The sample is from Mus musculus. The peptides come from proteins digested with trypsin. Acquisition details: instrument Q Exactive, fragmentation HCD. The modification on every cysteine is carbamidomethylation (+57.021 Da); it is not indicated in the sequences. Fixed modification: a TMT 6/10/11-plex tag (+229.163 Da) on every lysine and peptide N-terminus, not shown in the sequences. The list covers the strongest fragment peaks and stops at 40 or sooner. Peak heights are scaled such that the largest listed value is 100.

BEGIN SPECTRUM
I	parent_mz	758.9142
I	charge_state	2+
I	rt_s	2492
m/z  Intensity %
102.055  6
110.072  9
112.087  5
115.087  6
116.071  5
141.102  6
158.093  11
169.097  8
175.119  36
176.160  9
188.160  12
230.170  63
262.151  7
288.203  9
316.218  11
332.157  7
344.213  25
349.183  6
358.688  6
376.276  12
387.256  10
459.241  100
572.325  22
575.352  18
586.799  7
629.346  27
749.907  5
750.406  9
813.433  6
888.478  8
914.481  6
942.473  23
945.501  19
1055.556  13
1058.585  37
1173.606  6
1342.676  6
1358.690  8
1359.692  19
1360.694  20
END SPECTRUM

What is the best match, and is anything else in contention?
NDLGPSELISSR
Match confidence: 99%
Other candidates: none in contention

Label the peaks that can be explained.
459.241 b2
230.170 whole tag
1058.585 y10
175.119 y1
629.346 b4
344.213 b1
942.473 b7
572.325 b3
945.501 y9
575.352 y5
1055.556 b8
158.093 y1-NH3
316.218 a1
750.406 precursor-NH3²⁺
888.478 y8
262.151 y2
332.157 y3-NH3
914.481 a7
349.183 y3
1173.606 y11
813.433 b6
102.055 Imm-E
749.907 precursor-H2O²⁺
112.087 Imm-R-NH3

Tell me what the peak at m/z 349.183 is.
Identity of m/z 349.183: y3 - the last 3 residues (SSR), charge 1+.

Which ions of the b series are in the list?
b1, b2, b3, b4, b6, b7 and b8.

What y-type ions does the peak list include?
y1, y2, y3, y5, y8, y9, y10 and y11.

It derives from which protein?
Immunoglobulin-like and fibronectin type III domain-containing protein 1 (Igfn1, Q3KNY0), residues 1461 to 1472.